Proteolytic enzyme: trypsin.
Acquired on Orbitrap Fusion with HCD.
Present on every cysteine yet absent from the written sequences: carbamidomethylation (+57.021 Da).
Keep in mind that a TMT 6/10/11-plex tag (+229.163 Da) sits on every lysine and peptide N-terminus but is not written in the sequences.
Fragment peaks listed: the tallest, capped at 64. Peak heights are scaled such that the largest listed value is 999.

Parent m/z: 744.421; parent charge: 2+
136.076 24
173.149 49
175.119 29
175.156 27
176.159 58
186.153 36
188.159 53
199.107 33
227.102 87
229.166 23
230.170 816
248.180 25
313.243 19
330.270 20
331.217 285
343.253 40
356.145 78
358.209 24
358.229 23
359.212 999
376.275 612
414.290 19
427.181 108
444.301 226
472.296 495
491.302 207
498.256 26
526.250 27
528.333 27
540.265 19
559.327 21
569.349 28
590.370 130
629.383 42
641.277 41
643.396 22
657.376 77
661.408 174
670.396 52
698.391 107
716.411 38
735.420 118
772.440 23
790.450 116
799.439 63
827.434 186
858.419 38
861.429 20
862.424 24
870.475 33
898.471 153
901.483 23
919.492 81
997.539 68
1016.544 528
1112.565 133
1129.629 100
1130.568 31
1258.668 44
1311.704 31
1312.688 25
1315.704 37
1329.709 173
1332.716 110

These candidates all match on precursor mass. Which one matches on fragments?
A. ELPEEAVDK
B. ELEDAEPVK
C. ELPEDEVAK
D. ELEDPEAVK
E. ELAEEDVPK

Candidate A, ELPEEAVDK.

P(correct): 99%
Assignments:
y1 376.275
y2 491.302
y3 590.370
y4 661.408
y5 790.450
y6 919.492
y7 1016.544
y8 1129.629
b1 359.212
b2 472.296
b3 569.349
b4 698.391
b5 827.434
b6 898.471
b7 997.539
b8 1112.565
y4-18 643.396
y5-18 772.440
y6-18 901.483
a1 331.217
a2 444.301
a4 670.396
a5 799.439
a6 870.475
prec-18(2+) 735.420
int(PE-28) 199.107
int(PE) 227.102
int(PEE) 356.145
int(PEEA) 427.181
int(PEEAV) 526.250
int(PEEAVD) 641.277
whole tag 230.170